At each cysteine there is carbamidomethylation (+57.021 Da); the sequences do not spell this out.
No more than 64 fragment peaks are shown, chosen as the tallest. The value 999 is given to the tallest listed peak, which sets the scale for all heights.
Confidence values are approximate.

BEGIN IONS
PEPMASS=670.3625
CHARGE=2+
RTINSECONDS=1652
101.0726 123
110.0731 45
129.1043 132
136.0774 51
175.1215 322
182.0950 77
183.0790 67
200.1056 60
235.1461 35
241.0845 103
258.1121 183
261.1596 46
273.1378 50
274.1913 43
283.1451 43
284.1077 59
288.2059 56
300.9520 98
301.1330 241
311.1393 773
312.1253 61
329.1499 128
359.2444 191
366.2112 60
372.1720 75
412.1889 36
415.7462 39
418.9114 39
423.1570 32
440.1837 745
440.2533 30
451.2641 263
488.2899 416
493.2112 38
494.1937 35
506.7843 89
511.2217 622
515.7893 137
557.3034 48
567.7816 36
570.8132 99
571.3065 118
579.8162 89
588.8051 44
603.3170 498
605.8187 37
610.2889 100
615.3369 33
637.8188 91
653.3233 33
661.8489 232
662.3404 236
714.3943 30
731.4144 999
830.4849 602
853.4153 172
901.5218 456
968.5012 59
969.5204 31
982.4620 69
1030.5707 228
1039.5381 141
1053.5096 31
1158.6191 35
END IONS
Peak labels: none
Rank 1: no reliable match

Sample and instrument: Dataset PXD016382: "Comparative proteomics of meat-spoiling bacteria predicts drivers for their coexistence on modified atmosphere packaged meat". Recorded for this sample: material: bacterial cells; medium: meat simulation medium; time: exponential growth phase. Protein digestion was performed with trypsin. The peptide ions were fragmented by HCD; the mass spectrometer was Q Exactive HF-X.